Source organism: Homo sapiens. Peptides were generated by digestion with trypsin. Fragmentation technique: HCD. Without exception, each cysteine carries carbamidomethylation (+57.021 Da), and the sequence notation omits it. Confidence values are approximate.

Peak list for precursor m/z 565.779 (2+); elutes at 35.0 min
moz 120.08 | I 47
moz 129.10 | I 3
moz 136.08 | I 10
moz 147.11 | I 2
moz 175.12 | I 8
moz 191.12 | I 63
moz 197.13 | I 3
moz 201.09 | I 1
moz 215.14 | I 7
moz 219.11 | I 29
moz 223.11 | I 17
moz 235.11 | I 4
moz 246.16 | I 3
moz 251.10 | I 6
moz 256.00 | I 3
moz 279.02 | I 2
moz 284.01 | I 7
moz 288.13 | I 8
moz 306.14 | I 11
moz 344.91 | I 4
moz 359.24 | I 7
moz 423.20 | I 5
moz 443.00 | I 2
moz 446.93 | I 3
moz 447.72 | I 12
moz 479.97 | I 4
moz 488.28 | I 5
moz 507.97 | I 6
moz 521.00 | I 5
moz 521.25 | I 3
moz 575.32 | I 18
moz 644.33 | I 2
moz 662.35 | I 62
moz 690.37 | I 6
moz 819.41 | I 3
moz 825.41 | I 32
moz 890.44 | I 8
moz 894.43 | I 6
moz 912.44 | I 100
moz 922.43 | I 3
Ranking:
#1 AFSYSSQ[+0.9840]LAR 0.99
Mods: deamidation on Q7
Bonds covered: 8 of 9
Organism: Homo sapiens
Assigned peaks:
  120.08 imm(F)
  136.08 imm(Y)
  175.12 y1
  191.12 a2
  219.11 b2
  223.11 SY-CO internal
  235.11 FS internal
  246.16 y2
  251.10 SY internal
  288.13 b3-H2O
  306.14 b3
  359.24 y3
  447.72 y8-H2O²⁺
  488.28 y4
  521.25 y9-H2O²⁺
  575.32 y5
  644.33 y6-H2O
  662.35 y6
  825.41 y7
  894.43 y8-H2O
  912.44 y8